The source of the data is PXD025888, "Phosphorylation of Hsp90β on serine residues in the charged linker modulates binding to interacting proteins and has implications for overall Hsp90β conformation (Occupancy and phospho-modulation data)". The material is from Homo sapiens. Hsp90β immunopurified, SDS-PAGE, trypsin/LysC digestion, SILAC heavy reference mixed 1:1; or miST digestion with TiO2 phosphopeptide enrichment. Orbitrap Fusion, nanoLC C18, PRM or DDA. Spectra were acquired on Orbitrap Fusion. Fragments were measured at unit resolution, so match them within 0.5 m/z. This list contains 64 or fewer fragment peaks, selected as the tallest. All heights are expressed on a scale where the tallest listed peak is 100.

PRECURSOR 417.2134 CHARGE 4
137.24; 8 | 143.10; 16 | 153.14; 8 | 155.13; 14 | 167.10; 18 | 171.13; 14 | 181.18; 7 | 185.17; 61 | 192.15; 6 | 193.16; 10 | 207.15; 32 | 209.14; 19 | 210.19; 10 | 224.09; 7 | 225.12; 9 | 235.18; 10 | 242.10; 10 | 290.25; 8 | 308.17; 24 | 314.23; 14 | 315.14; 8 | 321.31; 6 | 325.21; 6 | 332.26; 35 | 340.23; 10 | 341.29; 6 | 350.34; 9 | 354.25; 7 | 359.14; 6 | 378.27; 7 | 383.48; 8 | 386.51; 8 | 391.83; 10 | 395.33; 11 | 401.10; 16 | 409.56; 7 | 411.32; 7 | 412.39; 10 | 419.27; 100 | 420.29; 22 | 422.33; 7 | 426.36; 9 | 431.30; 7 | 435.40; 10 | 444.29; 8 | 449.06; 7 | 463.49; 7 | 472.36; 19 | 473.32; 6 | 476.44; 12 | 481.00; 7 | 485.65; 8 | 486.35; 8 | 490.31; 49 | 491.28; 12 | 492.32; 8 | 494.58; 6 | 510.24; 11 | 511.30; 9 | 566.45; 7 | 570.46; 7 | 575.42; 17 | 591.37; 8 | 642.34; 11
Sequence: VAHSDK[+8.0142]PGSTSTASFR[+10.0083]
Conf.: 0.99
Runners-up: none
Chemical formula: C57[13C]12H110N16[15N]6O25
Theoretical neutral mass: 1664.8237 Da
Error: +0.5 ppm
Explained intensity: 46%
Cleavages seen: 10 of 15
Source protein: Vesicle-associated membrane protein-associated protein A (VAPA, Q9P0L0)
Position in protein: 206-221
Precursor neutral mass: 1664.824 Da
Order not shown by the fragments: V1-A2, K6-S9, T10-S11
Peaks accounted for: y1 +R[+10.0083] (185.17), y2 +F (332.26), y3 +S (419.27), y4 +A (490.31), y5 +T (591.37), b2 +VA (171.13), b3 +H (308.17), b4 +S (395.33), b5 +D (510.24), b9^2+ (444.29), y2-H2O (314.23), b2-H2O (153.14), b3-H2O (290.25), b9-H2O^2+ (435.40), y3 M+1 (420.29), y4 M+1 (491.28)